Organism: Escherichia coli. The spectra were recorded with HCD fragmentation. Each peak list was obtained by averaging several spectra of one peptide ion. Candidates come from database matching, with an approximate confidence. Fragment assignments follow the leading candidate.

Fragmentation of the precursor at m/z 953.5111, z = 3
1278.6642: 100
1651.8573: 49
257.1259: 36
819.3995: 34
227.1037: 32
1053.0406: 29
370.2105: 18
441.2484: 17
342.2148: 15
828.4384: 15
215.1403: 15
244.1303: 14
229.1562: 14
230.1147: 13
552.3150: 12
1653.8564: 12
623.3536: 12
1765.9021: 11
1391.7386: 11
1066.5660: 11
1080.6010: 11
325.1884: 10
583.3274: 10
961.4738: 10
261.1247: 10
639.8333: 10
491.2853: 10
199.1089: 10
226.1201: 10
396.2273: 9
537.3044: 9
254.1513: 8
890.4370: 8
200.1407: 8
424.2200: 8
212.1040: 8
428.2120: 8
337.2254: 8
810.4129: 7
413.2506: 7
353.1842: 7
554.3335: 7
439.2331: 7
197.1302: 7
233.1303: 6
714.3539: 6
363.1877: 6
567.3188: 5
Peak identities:
- y3, 363.1877
- y4, 491.2853
- y9, 1066.5660
- y11, 1278.6642
- y11²⁺, 639.8333
- y12, 1391.7386
- y14, 1651.8573
- y15, 1765.9021
- y18²⁺, 1053.0406
- b3, 257.1259
- b4, 370.2105
- b5, 441.2484
- b6, 554.3335
- b4-NH3, 353.1842
- b5-NH3, 424.2200
- b6-NH3, 537.3044
- b7-H2O, 623.3536
- a4, 342.2148
- a5, 413.2506
- internal PE-CO, 199.1089
- internal NP, 212.1040
- internal PE, 227.1037
- internal PY-CO, 233.1303
- internal PY, 261.1247
- internal LNP, 325.1884
- internal PELNPY, 714.3539
Candidate: AANIALSLPELNPYIPDDFSLIKSEK (prob. 90%)
Mods: none
Formula: C131H208N30O41
Calculated monoisotopic mass: 2857.5113 Da
Residues the ladder does not order: A1-N3, S7-L8, P9-L11, P13-Y14, P16-D17, D18-I22, S24-K26